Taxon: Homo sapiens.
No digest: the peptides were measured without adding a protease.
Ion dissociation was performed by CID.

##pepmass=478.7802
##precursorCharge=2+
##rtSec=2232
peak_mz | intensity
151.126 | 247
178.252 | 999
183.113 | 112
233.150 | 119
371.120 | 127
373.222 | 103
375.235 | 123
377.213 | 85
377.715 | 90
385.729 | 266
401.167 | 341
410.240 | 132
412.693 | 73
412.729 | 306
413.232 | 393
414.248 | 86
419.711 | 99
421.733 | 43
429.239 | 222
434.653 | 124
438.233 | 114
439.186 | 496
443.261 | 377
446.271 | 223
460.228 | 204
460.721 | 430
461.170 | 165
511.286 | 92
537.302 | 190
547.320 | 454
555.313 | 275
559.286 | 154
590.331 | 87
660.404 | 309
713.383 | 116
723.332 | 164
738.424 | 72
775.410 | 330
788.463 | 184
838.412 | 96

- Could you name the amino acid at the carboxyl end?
  It is leucine or isoleucine (L/I).

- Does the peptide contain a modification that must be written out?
  Modifications to report: none.

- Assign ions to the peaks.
  375.235	y3 +SRL
446.271	y4 +A
547.320	y5 +T
660.404	y6 +L
788.463	y7 +Q
443.261	y8^2+ +P
410.240	b4
511.286	b5 +T
413.232	b8^2+ +ASR
385.729	y7-H2O^2+

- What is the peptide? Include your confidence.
  APQLTASRL
Probability correct: 99%

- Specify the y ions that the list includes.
  y3, y4, y5, y6, y7 and y8.

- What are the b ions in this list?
  b4, b5 and b8.

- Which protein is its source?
  DNA replication factor Cdt1 (CDT1, Q9H211), residues 283 to 291.

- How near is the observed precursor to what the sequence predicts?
  Against the calculated m/z of 478.7798, the error is +0.8 ppm.